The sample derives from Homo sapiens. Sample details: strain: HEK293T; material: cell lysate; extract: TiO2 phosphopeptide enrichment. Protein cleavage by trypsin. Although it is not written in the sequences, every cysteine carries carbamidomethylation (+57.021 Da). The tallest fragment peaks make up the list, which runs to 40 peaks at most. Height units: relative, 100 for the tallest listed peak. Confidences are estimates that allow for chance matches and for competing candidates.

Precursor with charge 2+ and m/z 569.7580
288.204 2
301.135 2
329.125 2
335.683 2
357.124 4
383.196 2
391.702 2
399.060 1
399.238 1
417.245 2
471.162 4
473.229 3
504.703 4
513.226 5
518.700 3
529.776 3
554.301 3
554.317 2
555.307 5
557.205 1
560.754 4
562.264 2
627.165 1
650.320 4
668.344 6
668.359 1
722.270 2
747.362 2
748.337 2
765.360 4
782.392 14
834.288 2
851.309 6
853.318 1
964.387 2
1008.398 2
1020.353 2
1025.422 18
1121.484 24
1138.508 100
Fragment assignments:
288.204  y2
417.245  y3
554.301  y4
668.344  y5
782.392  y6
391.702  y6++
1025.422  y7
357.124  b2
471.162  b3
722.270  b5
851.309  b6
964.387  b7
399.238  y3-H2O
765.360  y6-NH3
1008.398  y7-NH3
504.703  y7-NH3++
834.288  b6-NH3
329.125  a2
560.754  p-H2O++
1138.508  p
Proposed peptides: {"LY[Phospho]NNHEIR": "confident"}
Modifications: phosphorylation on Y2; Molecular formula: C46H72N15O17P; Intensity explained: 74%; Bonds covered: 7 of 7; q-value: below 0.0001; Protein's organism: Homo sapiens; Order not shown by the fragments: none